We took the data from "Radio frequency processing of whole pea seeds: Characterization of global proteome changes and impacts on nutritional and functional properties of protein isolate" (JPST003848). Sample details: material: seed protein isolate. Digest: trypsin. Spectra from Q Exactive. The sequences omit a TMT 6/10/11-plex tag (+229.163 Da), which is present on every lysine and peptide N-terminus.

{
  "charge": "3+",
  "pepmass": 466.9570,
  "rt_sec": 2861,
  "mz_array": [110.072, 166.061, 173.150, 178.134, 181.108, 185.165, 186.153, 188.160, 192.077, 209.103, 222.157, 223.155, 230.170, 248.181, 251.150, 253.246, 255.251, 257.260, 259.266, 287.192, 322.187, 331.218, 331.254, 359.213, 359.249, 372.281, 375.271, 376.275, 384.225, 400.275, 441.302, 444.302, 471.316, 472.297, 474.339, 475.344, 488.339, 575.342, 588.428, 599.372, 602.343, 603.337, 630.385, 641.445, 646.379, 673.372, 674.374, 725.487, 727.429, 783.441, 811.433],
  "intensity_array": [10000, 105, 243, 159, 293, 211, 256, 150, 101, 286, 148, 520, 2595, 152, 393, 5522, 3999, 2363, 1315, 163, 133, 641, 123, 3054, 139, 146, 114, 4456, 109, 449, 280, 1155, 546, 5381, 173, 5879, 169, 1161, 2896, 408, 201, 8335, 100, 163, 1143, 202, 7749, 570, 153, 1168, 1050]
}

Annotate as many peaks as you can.
110.07: imm. H | 181.11: internal AH-CO | 209.10: internal AH | 223.16: internal HL-CO | 230.17: cleaved tag | 251.15: internal HL | 322.19: internal AHL | 331.22: a1 | 359.21: b1 | 359.25: y1-NH3 | 376.28: y1 | 444.30: a2 | 472.30: b2 | 475.34: y2 | 575.34: a3 | 588.43: y3 | 603.34: b3 | 646.38: a4 | 674.37: b4 | 725.49: y4 | 783.44: a5 | 811.43: b5

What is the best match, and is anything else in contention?
ELMAHLVK (confidence 0.99)